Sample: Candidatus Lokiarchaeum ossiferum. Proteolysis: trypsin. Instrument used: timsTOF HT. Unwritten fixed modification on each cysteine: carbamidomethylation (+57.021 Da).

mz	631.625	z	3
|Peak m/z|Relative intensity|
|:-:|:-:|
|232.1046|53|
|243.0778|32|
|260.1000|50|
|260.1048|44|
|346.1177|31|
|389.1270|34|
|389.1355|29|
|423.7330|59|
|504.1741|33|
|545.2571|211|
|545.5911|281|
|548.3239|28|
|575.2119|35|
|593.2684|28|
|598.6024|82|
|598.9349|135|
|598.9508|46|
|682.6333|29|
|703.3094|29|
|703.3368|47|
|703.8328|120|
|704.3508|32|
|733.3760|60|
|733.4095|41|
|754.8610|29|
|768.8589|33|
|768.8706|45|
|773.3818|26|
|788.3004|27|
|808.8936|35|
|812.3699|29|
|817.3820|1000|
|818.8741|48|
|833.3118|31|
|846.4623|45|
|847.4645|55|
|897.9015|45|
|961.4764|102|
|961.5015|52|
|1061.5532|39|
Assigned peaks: y6 (733.3760), y7 +I (846.4623), y7++ (423.7330), y8 +D (961.4764), y12++ (703.3368), y13++ +M (768.8589), y14++ +P (817.3820), y14+++ (545.2571), y15+++ +C (598.6024), b2 +VC (260.1048), b7 (833.3118), CNA internal (346.1177), y14+++ isotope (545.5911), y15+++ isotope (598.9349)
First choice: VCPMCNAVDIKDVEDK (90%)
Formula: C77H129N21O28S3 | Theoretical neutral mass: 1891.8478 Da | Bond coverage: 8 of 15 | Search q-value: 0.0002 | Organism: Candidatus Lokiarchaeum | Precursor neutral mass: 1891.853 Da